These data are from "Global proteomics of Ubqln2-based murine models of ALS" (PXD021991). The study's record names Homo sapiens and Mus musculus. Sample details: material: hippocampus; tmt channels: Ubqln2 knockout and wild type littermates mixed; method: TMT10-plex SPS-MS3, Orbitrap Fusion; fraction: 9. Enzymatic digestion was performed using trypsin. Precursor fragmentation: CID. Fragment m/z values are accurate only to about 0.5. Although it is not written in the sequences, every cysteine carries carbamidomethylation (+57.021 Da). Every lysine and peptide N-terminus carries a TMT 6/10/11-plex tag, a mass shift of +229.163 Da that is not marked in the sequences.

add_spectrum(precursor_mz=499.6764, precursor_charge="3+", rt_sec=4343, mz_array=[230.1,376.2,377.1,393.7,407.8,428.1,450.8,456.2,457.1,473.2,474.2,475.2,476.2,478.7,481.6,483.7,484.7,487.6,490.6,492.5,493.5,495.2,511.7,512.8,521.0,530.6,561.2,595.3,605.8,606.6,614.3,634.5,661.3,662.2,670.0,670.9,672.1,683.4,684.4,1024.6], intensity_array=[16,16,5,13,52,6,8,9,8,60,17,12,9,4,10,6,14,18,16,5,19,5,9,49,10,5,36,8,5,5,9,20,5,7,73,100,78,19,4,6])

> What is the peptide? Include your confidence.
GGIKPIPK
P(correct): 0.99

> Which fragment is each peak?
376.2: y1, 377.1: y1 isotope, 407.8: b4 2+, 456.2: b5 2+ or y2-NH3, 473.2: y2, 474.2: y2 isotope, 512.8: b6 2+, 521.0: y5 2+, 561.2: b7 2+, 605.8: y7 2+, 683.4: y4, 684.4: y4 isotope, 1024.6: b6

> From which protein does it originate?
DNA ligase 3 (Lig3, P97386, Mus musculus), residues 897 to 904.

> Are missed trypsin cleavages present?
No.

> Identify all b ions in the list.
b4, b6 and b7.